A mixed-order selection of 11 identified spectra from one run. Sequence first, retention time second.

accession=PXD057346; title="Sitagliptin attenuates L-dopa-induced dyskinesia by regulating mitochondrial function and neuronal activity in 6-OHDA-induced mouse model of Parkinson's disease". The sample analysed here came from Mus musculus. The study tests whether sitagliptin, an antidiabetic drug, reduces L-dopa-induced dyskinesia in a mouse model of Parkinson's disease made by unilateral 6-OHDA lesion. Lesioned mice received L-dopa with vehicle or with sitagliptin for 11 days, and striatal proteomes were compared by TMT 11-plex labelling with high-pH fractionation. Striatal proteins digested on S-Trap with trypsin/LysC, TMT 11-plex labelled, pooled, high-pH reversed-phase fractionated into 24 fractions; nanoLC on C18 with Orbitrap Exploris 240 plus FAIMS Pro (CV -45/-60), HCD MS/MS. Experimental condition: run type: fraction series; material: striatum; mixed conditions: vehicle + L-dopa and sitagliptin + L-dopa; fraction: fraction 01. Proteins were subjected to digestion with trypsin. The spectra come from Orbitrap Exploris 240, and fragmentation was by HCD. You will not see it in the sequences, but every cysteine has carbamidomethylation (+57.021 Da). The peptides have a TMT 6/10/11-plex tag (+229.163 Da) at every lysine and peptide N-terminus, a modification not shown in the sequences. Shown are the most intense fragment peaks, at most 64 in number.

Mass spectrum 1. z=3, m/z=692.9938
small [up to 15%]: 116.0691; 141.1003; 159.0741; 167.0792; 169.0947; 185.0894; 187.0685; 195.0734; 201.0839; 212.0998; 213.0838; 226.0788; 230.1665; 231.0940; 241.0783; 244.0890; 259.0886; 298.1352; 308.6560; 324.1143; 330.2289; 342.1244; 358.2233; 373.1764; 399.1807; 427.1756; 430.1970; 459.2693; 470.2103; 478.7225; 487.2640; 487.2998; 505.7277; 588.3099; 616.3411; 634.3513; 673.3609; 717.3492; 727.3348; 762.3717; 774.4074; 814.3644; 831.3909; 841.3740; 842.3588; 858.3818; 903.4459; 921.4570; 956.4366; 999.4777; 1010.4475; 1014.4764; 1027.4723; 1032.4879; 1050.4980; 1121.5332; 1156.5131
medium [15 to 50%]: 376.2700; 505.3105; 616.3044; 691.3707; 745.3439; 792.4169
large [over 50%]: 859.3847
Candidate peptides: {"QEEENPAEETGEEK": "99%"}
Annotated peaks: 141.1003 int(PA-CO) | 159.0741 int(TG) | 169.0947 int(PA) | 187.0685 int(GE) | 201.0839 int(AE) | 212.0998 int(NP) | 213.0838 int(ET-H2O) | 226.0788 int(EN-H2O) | 230.1665 whole tag | 231.0940 int(ET) | 241.0783 int(EE-H2O) | 244.0890 int(EN) | 259.0886 int(EE) | 298.1352 int(PAE) | 330.2289 a(1)+ | 358.2233 b(1)+ | 376.2700 y(1)+ | 427.1756 int(PAEE) | 459.2693 a(2)+ | 487.2640 b(2)+ | 487.2998 y(2)-H2O+ | 505.3105 y(2)+ | 588.3099 a(3)+ | 616.3044 b(3)+ | 616.3411 y(3)-H2O+ | 634.3513 y(3)+ | 673.3609 y(4)-H2O+ | 691.3707 y(4)+ | 717.3492 a(4)+ | 727.3348 b(4)-H2O+ | 745.3439 b(4)+ | 774.4074 y(5)-H2O+ | 792.4169 y(5)+ | 831.3909 a(5)+ | 841.3740 b(5)-H2O+ | 842.3588 b(5)-NH3+ | 859.3847 b(5)+ | 903.4459 y(6)-H2O+ | 921.4570 y(6)+ | 956.4366 b(6)+ | 999.4777 a(7)+ | 1010.4475 b(7)-NH3+ | 1027.4723 b(7)+ | 1032.4879 y(7)-H2O+ | 1050.4980 y(7)+ | 1121.5332 y(8)+ | 1156.5131 b(8)+
tR = 32.5 min

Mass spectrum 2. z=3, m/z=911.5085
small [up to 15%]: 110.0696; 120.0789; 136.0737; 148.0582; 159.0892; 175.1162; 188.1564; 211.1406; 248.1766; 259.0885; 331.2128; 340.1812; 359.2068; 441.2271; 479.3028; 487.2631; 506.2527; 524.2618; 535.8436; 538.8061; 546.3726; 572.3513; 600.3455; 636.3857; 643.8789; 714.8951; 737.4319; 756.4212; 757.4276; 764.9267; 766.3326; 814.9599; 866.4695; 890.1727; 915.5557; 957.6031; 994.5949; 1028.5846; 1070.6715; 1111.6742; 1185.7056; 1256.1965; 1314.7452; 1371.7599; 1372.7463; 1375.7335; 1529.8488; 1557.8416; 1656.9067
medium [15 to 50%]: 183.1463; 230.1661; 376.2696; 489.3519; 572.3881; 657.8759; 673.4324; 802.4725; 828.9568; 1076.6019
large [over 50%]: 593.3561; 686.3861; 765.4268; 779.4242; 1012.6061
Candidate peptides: {"EQIKLDEGWVPLETM[Oxidation]IK": "99%"}
Annotated peaks: 159.0892 imm. W | 183.1463 int(PL-CO) | 211.1406 int(PL) | 230.1661 whole tag | 331.2128 a(1)+ | 340.1812 int(PLE) | 359.2068 b(1)+ | 376.2696 y(1)+ | 441.2271 int(PLET) | 479.3028 b(4)++ | 487.2631 b(2)+ | 489.3519 y(2)+ | 535.8436 b(5)++ | 538.8061 y(7)++ | 572.3513 a(3)+ | 572.3881 y(3)-CH4SO+ | 593.3561 b(6)++ | 600.3455 b(3)+ | 636.3857 y(3)+ | 657.8759 b(7)++ | 673.4324 y(4)-CH4SO+ | 686.3861 b(8)++ | 737.4319 y(4)+ | 779.4242 b(9)++ | 802.4725 y(5)-CH4SO+ | 828.9568 b(10)++ | 866.4695 y(5)+ | 890.1727 prec-CH4SO+++ | 915.5557 y(6)-CH4SO+ | 957.6031 b(4)+ | 1012.6061 y(7)-CH4SO+ | 1070.6715 b(5)+ | 1076.6019 y(7)+ | 1111.6742 y(8)-CH4SO+ | 1185.7056 b(6)+ | 1314.7452 b(7)+ | 1371.7599 b(8)+ | 1529.8488 a(9)+ | 1557.8416 b(9)+ | 1656.9067 b(10)+
tR = 88.3 min

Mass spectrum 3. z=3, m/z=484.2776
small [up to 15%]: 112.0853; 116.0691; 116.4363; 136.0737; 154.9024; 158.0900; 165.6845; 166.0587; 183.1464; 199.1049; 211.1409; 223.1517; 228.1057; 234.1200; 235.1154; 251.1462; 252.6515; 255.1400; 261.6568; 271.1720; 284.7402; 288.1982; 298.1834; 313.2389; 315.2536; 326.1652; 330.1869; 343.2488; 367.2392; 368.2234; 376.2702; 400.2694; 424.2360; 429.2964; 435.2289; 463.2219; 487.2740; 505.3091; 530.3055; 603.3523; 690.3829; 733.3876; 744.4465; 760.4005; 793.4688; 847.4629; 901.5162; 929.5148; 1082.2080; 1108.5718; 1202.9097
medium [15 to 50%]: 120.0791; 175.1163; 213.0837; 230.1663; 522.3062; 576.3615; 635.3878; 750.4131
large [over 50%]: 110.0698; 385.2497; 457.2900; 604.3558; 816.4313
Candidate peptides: {"LGGFPDLHPLR": "99%"}
Annotated peaks: 110.0698 imm. H | 112.0853 imm. R-NH3 | 120.0791 imm. F | 158.0900 y(1)-NH3+ | 175.1163 y(1)+ | 183.1464 int(PL-CO) | 211.1409 int(PL) | 213.0837 int(PD) | 223.1517 int(LH-CO) | 230.1663 whole tag | 235.1154 int(HP) | 251.1462 int(LH) | 261.6568 y(4)++ | 271.1720 y(2)-NH3+ | 288.1982 y(2)+ | 315.2536 a(1)+ | 326.1652 int(PDL) | 343.2488 b(1)+ | 367.2392 y(3)-H2O+ | 368.2234 y(3)-NH3+ | 385.2497 y(3)+ | 400.2694 b(2)+ | 424.2360 y(7)++ | 429.2964 a(3)+ | 457.2900 b(3)+ | 463.2219 int(PDLH) | 522.3062 y(4)+ | 576.3615 a(4)+ | 604.3558 b(4)+ | 635.3878 y(5)+ | 733.3876 y(6)-NH3+ | 750.4131 y(6)+ | 816.4313 b(6)+ | 847.4629 y(7)+ | 901.5162 a(7)+ | 929.5148 b(7)+ | 1108.5718 y(10)+
tR = 68.0 min

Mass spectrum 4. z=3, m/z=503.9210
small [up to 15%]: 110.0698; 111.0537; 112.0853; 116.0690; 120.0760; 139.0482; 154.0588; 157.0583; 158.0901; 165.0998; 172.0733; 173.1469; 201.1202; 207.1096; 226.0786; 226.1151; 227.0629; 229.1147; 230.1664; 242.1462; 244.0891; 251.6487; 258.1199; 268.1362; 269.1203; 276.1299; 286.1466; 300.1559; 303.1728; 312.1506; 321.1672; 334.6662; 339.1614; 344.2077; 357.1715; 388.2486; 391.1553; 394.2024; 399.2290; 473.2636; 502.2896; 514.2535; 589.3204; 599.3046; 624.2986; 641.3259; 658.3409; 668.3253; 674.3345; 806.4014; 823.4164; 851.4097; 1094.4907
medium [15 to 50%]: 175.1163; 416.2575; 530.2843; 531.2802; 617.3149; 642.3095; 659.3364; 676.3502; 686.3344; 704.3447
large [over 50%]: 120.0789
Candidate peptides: {"WGGSSFQDIQR": "98%"}
Annotated peaks: 112.0853 imm. R-NH3 | 120.0789 imm. F | 158.0901 y(1)-NH3+ | 175.1163 y(1)+ | 201.1202 int(DI-CO) | 229.1147 int(DI) | 230.1664 whole tag | 242.1462 int(IQ) | 244.0891 int(QD) | 276.1299 int(FQ) | 286.1466 y(2)-NH3+ | 303.1728 y(2)+ | 321.1672 y(5)-H2O++ | 357.1715 int(QDI) | 388.2486 a(1)+ | 391.1553 int(FQD) | 399.2290 y(3)-NH3+ | 416.2575 y(3)+ | 473.2636 b(2)+ | 502.2896 a(3)+ | 514.2535 y(4)-NH3+ | 530.2843 b(3)+ | 531.2802 y(4)+ | 589.3204 a(4)+ | 599.3046 b(4)-H2O+ | 617.3149 b(4)+ | 641.3259 y(5)-H2O+ | 642.3095 y(5)-NH3+ | 659.3364 y(5)+ | 676.3502 a(5)+ | 686.3344 b(5)-H2O+ | 704.3447 b(5)+ | 806.4014 y(6)+ | 823.4164 a(6)+ | 851.4097 b(6)+ | 1094.4907 b(8)+
tR = 56.4 min

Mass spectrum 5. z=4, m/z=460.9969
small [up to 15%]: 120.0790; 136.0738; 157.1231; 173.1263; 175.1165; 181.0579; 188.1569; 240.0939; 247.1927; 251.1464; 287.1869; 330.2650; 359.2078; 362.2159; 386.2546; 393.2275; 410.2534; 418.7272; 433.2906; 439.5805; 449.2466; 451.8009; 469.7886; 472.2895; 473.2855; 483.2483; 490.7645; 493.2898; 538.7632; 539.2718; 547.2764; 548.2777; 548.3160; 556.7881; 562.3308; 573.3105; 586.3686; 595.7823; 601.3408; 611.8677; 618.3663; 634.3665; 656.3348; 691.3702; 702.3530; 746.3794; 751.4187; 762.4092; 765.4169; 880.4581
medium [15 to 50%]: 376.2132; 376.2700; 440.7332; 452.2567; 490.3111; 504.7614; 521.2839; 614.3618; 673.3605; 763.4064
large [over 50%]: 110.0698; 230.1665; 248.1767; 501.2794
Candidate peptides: {"GVDLHEQSQQNK": "99%"}
Annotated peaks: 110.0698 imm. H | 230.1665 whole tag | 251.1464 int(LH) | 287.1869 b(1)+ | 376.2132 b(5)++ | 376.2700 y(1)+ | 386.2546 b(2)+ | 440.7332 b(6)++ | 473.2855 a(3)+ | 490.3111 y(2)+ | 501.2794 b(3)+ | 504.7614 b(7)++ | 539.2718 b(8)-H2O++ | 548.2777 b(8)++ | 586.3686 a(4)+ | 601.3408 y(3)-NH3+ | 614.3618 b(4)+ | 618.3663 y(3)+ | 751.4187 b(5)+ | 880.4581 b(6)+
tR = 26.4 min

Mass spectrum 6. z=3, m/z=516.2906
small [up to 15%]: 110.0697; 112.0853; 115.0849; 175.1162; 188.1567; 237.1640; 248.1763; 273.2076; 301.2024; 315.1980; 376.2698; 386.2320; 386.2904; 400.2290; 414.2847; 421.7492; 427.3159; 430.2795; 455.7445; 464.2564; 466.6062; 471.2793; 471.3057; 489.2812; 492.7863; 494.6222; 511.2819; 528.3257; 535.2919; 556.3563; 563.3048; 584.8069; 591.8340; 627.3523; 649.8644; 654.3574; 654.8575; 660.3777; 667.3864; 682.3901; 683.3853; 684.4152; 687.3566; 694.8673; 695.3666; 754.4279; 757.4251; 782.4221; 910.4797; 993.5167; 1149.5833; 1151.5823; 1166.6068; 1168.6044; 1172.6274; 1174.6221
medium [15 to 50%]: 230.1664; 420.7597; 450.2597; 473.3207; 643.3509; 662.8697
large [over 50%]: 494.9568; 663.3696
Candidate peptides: {"AINDRQM[Oxidation]PK": "99%"}
Annotated peaks: 112.0853 imm. R-NH3 | 230.1664 whole tag | 237.1640 y(2)++ | 273.2076 a(1)+ | 301.2024 b(1)+ | 376.2698 y(1)+ | 386.2904 a(2)+ | 400.2290 b(5)++ | 414.2847 b(2)+ | 455.7445 b(6)-NH3++ | 464.2564 b(6)++ | 473.3207 y(2)+ | 494.9568 prec-CH4SO+++ | 528.3257 b(3)+ | 556.3563 y(3)-CH4SO+ | 643.3509 b(4)+ | 684.4152 y(4)-CH4SO+ | 782.4221 b(5)-NH3+ | 910.4797 b(6)-NH3+
tR = 22.3 min

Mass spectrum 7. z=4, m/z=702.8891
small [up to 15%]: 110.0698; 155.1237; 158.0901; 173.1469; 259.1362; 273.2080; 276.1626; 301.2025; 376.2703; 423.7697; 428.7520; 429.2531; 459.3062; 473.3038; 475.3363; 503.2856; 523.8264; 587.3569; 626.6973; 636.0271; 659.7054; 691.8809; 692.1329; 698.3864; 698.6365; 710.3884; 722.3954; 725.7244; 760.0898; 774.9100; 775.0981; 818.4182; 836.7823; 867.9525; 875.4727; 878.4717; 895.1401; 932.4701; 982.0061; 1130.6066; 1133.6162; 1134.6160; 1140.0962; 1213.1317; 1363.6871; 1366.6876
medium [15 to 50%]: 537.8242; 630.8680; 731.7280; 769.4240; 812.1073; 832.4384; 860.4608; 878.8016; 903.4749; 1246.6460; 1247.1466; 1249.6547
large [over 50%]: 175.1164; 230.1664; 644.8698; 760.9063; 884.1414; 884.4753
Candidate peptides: {"ASTKVEVDMEKAESLQVTR": "99%"}
Annotated peaks: 158.0901 y(1)-NH3+ | 175.1164 y(1)+ | 230.1664 whole tag | 259.1362 y(2)-NH3+ | 273.2080 a(1)+ | 276.1626 y(2)+ | 301.2025 b(1)+ | 423.7697 b(4)++ | 459.3062 int(TK) | 473.3038 b(5)++ | 503.2856 y(4)+ | 537.8242 b(6)++ | 587.3569 b(7)++ | 630.8680 y(9)++ | 636.0271 b(11)+++ | 644.8698 b(8)++ | 659.7054 b(12)+++ | 698.3864 prec-H2O++++ | 698.6365 prec-NH3++++ | 710.3884 b(9)++ | 731.7280 b(14)+++ | 760.9063 y(11)++ | 769.4240 b(15)+++ | 774.9100 b(10)++ | 812.1073 b(16)+++ | 818.4182 y(12)++ | 832.4384 y(7)+ | 836.7823 y(18)+++ | 867.9525 y(13)++ | 903.4749 y(8)+ | 932.4701 y(14)++ | 982.0061 y(15)++
tR = 60.9 min

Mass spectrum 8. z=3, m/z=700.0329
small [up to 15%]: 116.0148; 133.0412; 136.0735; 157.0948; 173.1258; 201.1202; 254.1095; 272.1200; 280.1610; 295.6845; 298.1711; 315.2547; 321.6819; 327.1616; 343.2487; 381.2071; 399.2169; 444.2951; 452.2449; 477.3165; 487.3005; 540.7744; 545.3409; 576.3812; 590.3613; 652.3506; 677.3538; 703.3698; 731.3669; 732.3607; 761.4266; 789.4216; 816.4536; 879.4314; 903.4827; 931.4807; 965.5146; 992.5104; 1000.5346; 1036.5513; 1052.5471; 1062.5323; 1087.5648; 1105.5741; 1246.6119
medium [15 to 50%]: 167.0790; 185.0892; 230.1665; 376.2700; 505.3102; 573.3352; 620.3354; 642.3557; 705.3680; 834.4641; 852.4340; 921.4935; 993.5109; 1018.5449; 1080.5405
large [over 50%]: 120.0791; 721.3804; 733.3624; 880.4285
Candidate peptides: {"LTECFLSPSLTDEK": "99%"}
Annotated peaks: 120.0791 imm. F | 133.0412 imm. C(cam) | 157.0948 int(SP-CO) | 167.0790 int(SP-H2O) | 173.1258 int(LS-CO) | 185.0892 int(SP) | 201.1202 int(LS) | 230.1665 whole tag | 254.1095 int(SPS-H2O) | 272.1200 int(SPS) | 280.1610 int(LSP-H2O) | 298.1711 int(LSP) | 315.2547 a(1)+ | 343.2487 b(1)+ | 376.2700 y(1)+ | 399.2169 int(PSLT) | 444.2951 b(2)+ | 452.2449 y(6)-H2O++ | 487.3005 y(2)-H2O+ | 505.3102 y(2)+ | 545.3409 a(3)+ | 573.3352 b(3)+ | 620.3354 y(3)+ | 703.3698 y(4)-H2O+ | 705.3680 a(4)+ | 721.3804 y(4)+ | 733.3624 b(4)+ | 816.4536 y(5)-H2O+ | 834.4641 y(5)+ | 852.4340 a(5)+ | 880.4285 b(5)+ | 903.4827 y(6)-H2O+ | 921.4935 y(6)+ | 965.5146 a(6)+ | 993.5109 b(6)+ | 1000.5346 y(7)-H2O+ | 1018.5449 y(7)+ | 1052.5471 a(7)+ | 1062.5323 b(7)-H2O+ | 1080.5405 b(7)+ | 1087.5648 y(8)-H2O+ | 1105.5741 y(8)+ | 1246.6119 b(9)-H2O+
tR = 87.5 min

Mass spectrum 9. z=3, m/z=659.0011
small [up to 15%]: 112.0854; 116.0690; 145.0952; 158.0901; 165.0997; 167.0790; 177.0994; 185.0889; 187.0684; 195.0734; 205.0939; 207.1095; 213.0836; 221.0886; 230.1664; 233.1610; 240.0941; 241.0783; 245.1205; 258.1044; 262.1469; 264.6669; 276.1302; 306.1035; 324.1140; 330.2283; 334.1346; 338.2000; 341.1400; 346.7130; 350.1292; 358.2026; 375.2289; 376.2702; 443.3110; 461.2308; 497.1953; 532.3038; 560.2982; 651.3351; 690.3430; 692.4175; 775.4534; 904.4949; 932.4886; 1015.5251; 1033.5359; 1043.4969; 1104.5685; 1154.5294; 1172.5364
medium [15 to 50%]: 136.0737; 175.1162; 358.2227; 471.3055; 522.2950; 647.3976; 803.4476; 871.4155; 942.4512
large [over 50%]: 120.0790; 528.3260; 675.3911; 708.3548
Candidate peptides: {"QLGFQETAYGEFLSR": "99%"}
Annotated peaks: 112.0854 imm. R-NH3 | 120.0790 imm. F | 136.0737 imm. Y | 158.0901 y(1)-NH3+ | 175.1162 y(1)+ | 177.0994 int(GF-CO) | 187.0684 int(GE) | 205.0939 int(GF) | 221.0886 int(YG) | 230.1664 whole tag | 240.0941 int(QE-H2O) | 245.1205 y(2)-NH3+ | 258.1044 int(QE) | 262.1469 y(2)+ | 276.1302 int(FQ) | 330.2283 a(1)+ | 334.1346 int(GEF) | 350.1292 int(YGE) | 358.2026 y(3)-NH3+ | 358.2227 b(1)+ | 375.2289 y(3)+ | 443.3110 a(2)+ | 471.3055 b(2)+ | 497.1953 int(YGEF) | 522.2950 y(4)+ | 528.3260 b(3)+ | 647.3976 a(4)+ | 651.3351 y(5)+ | 675.3911 b(4)+ | 690.3430 y(6)-H2O+ | 708.3548 y(6)+ | 775.4534 a(5)+ | 803.4476 b(5)+ | 871.4155 y(7)+ | 904.4949 a(6)+ | 932.4886 b(6)+ | 942.4512 y(8)+ | 1015.5251 b(7)-H2O+ | 1033.5359 b(7)+ | 1043.4969 y(9)+ | 1104.5685 b(8)+ | 1154.5294 y(10)-H2O+ | 1172.5364 y(10)+
tR = 84.5 min

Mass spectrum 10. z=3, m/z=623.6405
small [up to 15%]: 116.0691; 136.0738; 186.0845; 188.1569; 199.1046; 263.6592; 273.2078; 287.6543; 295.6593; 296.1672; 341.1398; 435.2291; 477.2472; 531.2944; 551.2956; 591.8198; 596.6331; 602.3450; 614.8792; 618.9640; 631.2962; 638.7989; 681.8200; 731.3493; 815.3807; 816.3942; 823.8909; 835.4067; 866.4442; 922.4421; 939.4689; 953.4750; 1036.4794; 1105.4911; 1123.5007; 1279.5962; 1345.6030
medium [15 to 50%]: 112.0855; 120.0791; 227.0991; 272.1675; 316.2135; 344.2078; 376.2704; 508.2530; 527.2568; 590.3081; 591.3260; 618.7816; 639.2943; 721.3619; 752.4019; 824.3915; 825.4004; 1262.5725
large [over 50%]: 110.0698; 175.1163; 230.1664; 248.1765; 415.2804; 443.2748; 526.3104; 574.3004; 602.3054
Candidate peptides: {"NVM[Oxidation]PENSNFPYRR": "99%"}
Annotated peaks: 112.0855 imm. R-NH3 | 120.0791 imm. F | 136.0738 imm. Y | 175.1163 y(1)+ | 230.1664 whole tag | 287.6543 y(4)-NH3++ | 296.1672 y(4)++ | 316.2135 a(1)+ | 341.1398 int(PEN) | 344.2078 b(1)+ | 415.2804 a(2)+ | 443.2748 b(2)+ | 477.2472 y(3)-NH3+ | 526.3104 b(3)-CH4SO+ | 527.2568 y(8)++ | 574.3004 y(4)-NH3+ | 590.3081 b(3)+ | 591.3260 y(4)+ | 602.3054 prec-CH4SO+++ | 631.2962 y(10)-H2O++ | 721.3619 y(5)-NH3+ | 752.4019 b(5)-CH4SO+ | 816.3942 b(5)+ | 835.4067 y(6)-NH3+ | 866.4442 b(6)-CH4SO+ | 922.4421 y(7)-NH3+ | 939.4689 y(7)+ | 953.4750 b(7)-CH4SO+ | 1036.4794 y(8)-NH3+ | 1262.5725 y(10)-NH3+ | 1279.5962 y(10)+
tR = 33.0 min

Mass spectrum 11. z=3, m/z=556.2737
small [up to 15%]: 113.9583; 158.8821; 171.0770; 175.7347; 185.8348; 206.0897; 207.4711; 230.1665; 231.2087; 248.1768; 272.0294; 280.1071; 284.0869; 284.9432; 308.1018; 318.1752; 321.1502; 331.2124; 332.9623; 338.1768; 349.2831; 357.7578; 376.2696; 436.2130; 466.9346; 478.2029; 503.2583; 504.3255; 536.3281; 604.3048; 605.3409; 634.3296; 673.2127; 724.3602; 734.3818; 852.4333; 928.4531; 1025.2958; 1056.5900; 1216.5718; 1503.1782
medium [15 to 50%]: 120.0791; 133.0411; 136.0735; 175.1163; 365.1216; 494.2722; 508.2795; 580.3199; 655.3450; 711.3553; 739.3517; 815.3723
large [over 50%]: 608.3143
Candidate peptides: {"TYNMLCFGIYR": "99%"}
Annotated peaks: 120.0791 imm. F | 133.0411 imm. C(cam) | 136.0735 imm. Y | 175.1163 y(1)+ | 230.1665 whole tag | 280.1071 int(CF-CO) | 308.1018 int(CF) | 318.1752 int(FGI) | 321.1502 y(2)-NH3+ | 331.2124 b(1)+ | 338.1768 y(2)+ | 365.1216 int(CFG) | 478.2029 int(LCFG) | 494.2722 b(2)+ | 508.2795 y(4)+ | 580.3199 a(3)+ | 608.3143 b(3)+ | 655.3450 y(5)+ | 711.3553 a(4)+ | 739.3517 b(4)+ | 815.3723 y(6)+ | 852.4333 b(5)+ | 928.4531 y(7)+
tR = 85.8 min